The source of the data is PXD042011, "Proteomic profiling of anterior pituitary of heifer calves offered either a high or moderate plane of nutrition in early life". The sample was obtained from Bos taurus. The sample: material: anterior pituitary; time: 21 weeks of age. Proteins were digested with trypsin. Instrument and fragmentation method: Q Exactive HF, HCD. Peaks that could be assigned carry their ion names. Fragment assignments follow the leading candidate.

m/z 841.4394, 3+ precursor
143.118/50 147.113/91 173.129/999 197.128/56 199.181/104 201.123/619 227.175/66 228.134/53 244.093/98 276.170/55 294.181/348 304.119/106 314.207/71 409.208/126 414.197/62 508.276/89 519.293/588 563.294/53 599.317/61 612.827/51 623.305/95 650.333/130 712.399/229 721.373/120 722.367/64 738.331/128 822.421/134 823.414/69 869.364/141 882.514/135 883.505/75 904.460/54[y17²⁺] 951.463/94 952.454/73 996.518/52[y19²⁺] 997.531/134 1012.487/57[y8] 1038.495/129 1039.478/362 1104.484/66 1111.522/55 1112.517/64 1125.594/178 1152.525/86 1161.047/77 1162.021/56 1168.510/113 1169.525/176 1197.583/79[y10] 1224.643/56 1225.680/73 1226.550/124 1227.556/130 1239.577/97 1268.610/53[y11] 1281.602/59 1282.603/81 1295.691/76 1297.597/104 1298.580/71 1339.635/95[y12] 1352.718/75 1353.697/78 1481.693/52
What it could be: {"ATMNLALAGNILAAGQDAHC(cam)QLLR": "90%"}
PTMs: carbamidomethylation on C20 | Precursor mass error: +2.8 ppm | Cleavages seen: 6 of 23 | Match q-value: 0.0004 | Protein's organism: Bos taurus | Residues whose order the peaks leave open: A1-L5, A6-L7, A8-L12, G15-Q16, D17-R24
Probably co-isolated: DVDRIIGLDQVAGMSETAMPGAFK [z=3] - y1 = 147.113 | y2 = 294.181 | y5 = 519.293 | y6 = 650.333 | b6 = 712.399 | b9 = 997.531 | y11 = 1169.525 | b11 = 1224.643 | y12 = 1226.550 | b12 = 1295.691